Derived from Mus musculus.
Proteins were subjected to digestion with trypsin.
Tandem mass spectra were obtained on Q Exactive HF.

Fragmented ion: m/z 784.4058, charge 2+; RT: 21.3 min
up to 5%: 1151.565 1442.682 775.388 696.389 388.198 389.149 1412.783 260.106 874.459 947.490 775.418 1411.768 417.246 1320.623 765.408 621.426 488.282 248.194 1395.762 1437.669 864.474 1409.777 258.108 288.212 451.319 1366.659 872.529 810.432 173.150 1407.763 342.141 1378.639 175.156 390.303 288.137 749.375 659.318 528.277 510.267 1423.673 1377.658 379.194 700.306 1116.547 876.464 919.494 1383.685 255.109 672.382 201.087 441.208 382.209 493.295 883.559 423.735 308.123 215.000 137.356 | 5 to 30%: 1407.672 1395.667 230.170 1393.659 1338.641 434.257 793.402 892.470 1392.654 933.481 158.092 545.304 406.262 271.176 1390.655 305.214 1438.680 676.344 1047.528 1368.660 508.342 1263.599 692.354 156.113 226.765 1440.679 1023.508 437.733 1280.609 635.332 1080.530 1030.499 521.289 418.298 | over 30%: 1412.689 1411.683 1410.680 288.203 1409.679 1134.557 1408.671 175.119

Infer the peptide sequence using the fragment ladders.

Taking the precursor at m/z 784.4058 with its charge of 2+, we get a neutral mass of 1566.797 Da.

y ladder (C-terminus first), start = water + proton (19.018):
y1 175.119: +156.101 = R
y2 288.203: +113.084 = L/I
y3 417.246: +129.043 = E
y4 488.282: +71.036 = A
y5 545.304: +57.022 = G
y6 676.344: +131.040 = M
y7 775.418: +99.074 = V
y8 876.464: +101.046 = T
y9 933.481: +57.017 = G
y10 1047.528: +114.047 = N
y11 1134.557: +87.029 = S
Subtract the last y ion from the whole peptide (MH+): 433.25 = E with the terminal +304.21

The b series is read from the N-terminus and starts from a proton (1.007):
b1 434.257: +433.250 = E with the terminal +304.21
b2 521.289: +87.032 = S
b3 635.332: +114.043 = N
b4 692.354: +57.022 = G
b5 793.402: +101.048 = T
b6 892.470: +99.068 = V
b7 1023.508: +131.038 = M
b8 1080.530: +57.022 = G
b9 1151.565: +71.035 = A
b10 1280.609: +129.044 = E
From the last b ion to the whole peptide (MH+, less water): 269.18 = a gap that may be L/I + R (this step gives no order)

(tmtpro)-ESNGTVMGAELR matches; calculated mass 1566.800 Da. The mass differences alone cannot distinguish L from I.

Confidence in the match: near certain, 99%
Explained peaks:
- y1-NH3, 158.092
- y1, 175.119
- internal GAE, 258.108
- internal MGA, 260.106
- y2-NH3, 271.176
- internal VMG, 288.137
- y2, 288.203
- cleaved tag, 305.214
- internal MGAE, 389.149
- a1, 406.262
- y3, 417.246
- b1, 434.257
- y4, 488.282
- a2, 493.295
- b2, 521.289
- y5-NH3, 528.277
- y5, 545.304
- b3, 635.332
- y6-NH3, 659.318
- y6, 676.344
- b4, 692.354
- a5, 765.408
- y7, 775.418
- b5, 793.402
- a6, 864.474
- b6-H2O, 874.459
- y8, 876.464
- b6, 892.470
- y9, 933.481
- b7, 1023.508
- y10-NH3, 1030.499
- y10, 1047.528
- b8, 1080.530
- y11-H2O, 1116.547
- y11, 1134.557
- b9, 1151.565
- b10, 1280.609
Probable second peptide in the scan: (tmtpro)-LYDNHLGK(tmtpro) [z=2] - y1 451.319, y2 508.342, y3 621.426, b3 696.389, b4 810.432, y5 872.529, b5 947.490